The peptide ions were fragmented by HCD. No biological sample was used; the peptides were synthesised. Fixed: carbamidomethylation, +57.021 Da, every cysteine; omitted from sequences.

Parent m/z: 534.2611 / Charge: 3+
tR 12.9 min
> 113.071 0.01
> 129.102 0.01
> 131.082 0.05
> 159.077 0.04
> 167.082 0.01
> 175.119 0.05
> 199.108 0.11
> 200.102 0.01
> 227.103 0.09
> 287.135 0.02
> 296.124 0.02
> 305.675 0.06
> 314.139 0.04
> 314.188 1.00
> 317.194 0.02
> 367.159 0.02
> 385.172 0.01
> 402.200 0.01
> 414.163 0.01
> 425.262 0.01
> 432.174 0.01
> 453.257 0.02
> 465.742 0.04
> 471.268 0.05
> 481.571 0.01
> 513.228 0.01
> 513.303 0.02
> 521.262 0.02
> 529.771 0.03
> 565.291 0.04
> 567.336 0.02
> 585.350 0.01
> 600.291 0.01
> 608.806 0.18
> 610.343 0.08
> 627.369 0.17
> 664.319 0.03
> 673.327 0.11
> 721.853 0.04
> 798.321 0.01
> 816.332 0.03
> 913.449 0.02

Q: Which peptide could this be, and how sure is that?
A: ASPESAQSTDPGRAAR (secure, 99%)

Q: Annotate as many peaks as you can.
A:
131.082  a2
159.077  b2
175.119  y1
199.108  int PE-CO
200.102  int AQ
227.103  int PE
287.135  int SAQ
305.675  y6-NH3^2
314.188  y6^2
317.194  y3
367.159  b4-H2O
385.172  b4
432.174  int QSTD
453.257  int PGRAA
465.742  y9^2
481.571  y14^3
513.228  int PESAQ
521.262  y10-NH3^2
529.771  y10^2
565.291  y11^2
600.291  y12-NH3^2
608.806  y12^2
610.343  y6-NH3
627.369  y6
664.319  y13-H2O^2
673.327  y13^2
721.853  y14^2
913.449  y9-NH3